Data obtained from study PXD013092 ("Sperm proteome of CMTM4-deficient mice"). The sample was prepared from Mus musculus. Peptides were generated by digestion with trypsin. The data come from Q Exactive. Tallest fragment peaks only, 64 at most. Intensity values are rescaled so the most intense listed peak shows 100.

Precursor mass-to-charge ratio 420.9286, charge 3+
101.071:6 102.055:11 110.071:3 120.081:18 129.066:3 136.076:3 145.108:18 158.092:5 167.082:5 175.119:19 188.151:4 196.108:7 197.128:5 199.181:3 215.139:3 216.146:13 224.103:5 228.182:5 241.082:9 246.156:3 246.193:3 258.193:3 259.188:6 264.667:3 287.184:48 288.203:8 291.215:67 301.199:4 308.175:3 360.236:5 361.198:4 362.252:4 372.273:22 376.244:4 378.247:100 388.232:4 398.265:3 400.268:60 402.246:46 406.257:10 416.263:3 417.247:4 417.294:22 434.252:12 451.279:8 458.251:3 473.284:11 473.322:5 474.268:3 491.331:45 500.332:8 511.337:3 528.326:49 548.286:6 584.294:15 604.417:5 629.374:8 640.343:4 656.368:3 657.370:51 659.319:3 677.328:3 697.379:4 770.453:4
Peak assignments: y2 = 378.247, y1 = 291.215, b3 = 400.268, b5 = 657.370, b4 = 528.326, b2 = 287.184, y3 = 491.331, a3 = 372.273, tag ion = 145.108, b1 = 216.146, imm E = 102.055, a5 = 629.374, a4 = 500.332, imm Q = 101.071, a2 = 259.188, y4 = 604.417, y3-H2O = 473.322, y2-H2O = 360.236, b5-NH3 = 640.343, a1 = 188.151, b6 = 770.453
Ranking:
  [+144.1021]-AALQELLSK[+144.1021] - 99%
Formula: C51[13C]6H101N13[15N]2O16
Calculated monoisotopic mass: 1259.7693 Da
Mass error: -4.2 ppm
Bonds covered: 8 of 8
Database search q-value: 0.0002
Protein's organism: Mus musculus
Neutral mass: 1259.764 Da